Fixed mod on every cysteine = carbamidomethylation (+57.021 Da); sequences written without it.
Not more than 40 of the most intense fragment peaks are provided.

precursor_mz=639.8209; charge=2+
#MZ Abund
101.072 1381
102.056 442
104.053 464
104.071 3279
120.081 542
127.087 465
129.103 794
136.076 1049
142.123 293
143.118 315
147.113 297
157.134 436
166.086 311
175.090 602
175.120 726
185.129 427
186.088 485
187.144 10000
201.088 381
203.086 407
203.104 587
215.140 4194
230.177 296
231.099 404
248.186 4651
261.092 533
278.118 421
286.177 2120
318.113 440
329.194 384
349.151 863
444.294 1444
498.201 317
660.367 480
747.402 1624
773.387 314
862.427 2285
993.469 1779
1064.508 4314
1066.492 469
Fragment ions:
* 175.120 = y1 +R
* 444.294 = y4 +GLV
* 660.367 = y6 +TD
* 747.402 = y7 +S
* 862.427 = y8 +D
* 993.469 = y9 +M
* 1064.508 = y10 +A
* 215.140 = b2 +TI
* 286.177 = b3 +A
* 187.144 = a2
* 157.134 = internal IA-CO
* 175.090 = internal AM-CO
* 185.129 = internal IA
* 203.086 = internal AM
* 318.113 = internal AMD
* 104.053 = Imm-M
Peptide matches:
- TIAMDSTDGLVR, 0.99
Modified residues: none | Chemical formula: C52H91N15O20S | Monoisotopic mass: 1277.6286 Da | Precursor error: -1.0 ppm | Bond coverage: 7 of 11 | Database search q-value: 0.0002 | Source protein: ATP synthase subunit beta (AXG93_1502s1050, A0A176WFE7) | Protein's organism: Marchantia polymorpha | Neutral mass: 1277.627 Da | Residues the ladder does not order: T1-I2, T7-D8, G9-V11

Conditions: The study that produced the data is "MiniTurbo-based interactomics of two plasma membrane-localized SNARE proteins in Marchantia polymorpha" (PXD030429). The sample material stems from Marchantia polymorpha. Proteolysis: trypsin. Fragmentation: HCD; instrument: Q Exactive.